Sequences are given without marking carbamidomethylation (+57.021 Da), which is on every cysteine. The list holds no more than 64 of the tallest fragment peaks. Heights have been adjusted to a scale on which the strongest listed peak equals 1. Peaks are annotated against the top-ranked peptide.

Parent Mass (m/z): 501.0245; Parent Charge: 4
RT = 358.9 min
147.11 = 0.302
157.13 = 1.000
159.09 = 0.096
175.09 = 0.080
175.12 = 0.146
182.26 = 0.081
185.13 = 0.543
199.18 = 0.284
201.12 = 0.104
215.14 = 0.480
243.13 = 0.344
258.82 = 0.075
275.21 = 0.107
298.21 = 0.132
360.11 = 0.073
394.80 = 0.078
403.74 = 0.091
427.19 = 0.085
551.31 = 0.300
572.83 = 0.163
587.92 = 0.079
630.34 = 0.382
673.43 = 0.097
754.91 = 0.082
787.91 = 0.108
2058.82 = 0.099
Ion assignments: 147.11 [y(1) +K], 275.21 [y(2) +K], 673.43 [y(6)], 572.83 [y(10)^2+], 630.34 [y(11)^2+ +D], 787.91 [y(14)^2+ +SDI], 185.13 [b(2) +AL], 298.21 [b(3) +L], 157.13 [a(2)], 215.14 [int(LE-28)], 243.13 [int(LE)]
Top candidate: ALLESDIDDEVKAEVVKK
Probability correct: 0.90
Next best: none close
Elemental formula: C87H149N21O32; Explained intensity: 68%; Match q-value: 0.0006; From protein: Expressed protein (TRIADDRAFT_63963, B3RYK2); Neutral mass: 2000.069 Da; Residues the ladder does not order: A1-L2, S5-I7, D9-K12, A13-V16

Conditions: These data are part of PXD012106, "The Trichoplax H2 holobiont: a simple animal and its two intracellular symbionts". The sample material stems from Trichoplax sp. H2. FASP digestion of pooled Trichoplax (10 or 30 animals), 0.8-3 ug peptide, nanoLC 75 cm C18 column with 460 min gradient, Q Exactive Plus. Sample conditions: material: whole animals. Enzyme: trypsin. The experiment used HCD for fragmentation.